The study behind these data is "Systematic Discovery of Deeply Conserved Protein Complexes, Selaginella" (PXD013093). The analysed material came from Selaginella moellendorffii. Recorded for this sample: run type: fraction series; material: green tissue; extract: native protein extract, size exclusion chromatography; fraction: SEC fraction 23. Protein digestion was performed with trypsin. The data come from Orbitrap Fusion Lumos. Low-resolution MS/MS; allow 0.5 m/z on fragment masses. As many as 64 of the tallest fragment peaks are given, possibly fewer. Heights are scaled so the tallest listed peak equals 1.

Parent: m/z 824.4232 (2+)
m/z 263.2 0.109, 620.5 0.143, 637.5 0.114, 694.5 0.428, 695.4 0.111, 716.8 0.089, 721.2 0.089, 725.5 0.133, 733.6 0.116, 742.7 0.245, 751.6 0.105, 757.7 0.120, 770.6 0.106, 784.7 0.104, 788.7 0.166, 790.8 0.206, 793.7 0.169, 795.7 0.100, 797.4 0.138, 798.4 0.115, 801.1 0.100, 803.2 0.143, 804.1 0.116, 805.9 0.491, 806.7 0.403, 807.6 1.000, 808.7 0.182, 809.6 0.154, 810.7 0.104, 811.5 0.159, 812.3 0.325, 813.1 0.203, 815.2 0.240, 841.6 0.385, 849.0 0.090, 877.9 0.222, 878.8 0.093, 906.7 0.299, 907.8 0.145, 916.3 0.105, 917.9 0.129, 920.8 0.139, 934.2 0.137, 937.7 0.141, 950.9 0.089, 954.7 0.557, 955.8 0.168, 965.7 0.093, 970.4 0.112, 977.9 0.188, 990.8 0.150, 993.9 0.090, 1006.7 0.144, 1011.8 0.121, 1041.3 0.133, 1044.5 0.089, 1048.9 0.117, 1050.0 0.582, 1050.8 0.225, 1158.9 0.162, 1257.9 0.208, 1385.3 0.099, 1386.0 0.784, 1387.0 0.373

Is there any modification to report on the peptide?
None to report.

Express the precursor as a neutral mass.
The neutral mass is 1646.832 Da, from (m/z − 1.00728) × 2.

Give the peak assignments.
[(263.2, "y2"), (637.5, "y6"), (694.5, "y7"), (695.4, "y7+i"), (725.5, "b8-17"), (742.7, "b8"), (807.6, "y8"), (808.7, "y8+i"), (841.6, "b9"), (906.7, "y9"), (907.8, "y9+i"), (937.7, "b10-17"), (954.7, "b10"), (955.8, "b10+i"), (977.9, "y10"), (1011.8, "b11"), (1048.9, "y11"), (1158.9, "b12"), (1257.9, "b13"), (1386.0, "b15"), (1387.0, "b15+i")]

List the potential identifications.
- AEVGNEAAVLGFVGAPF [very strong, 99%]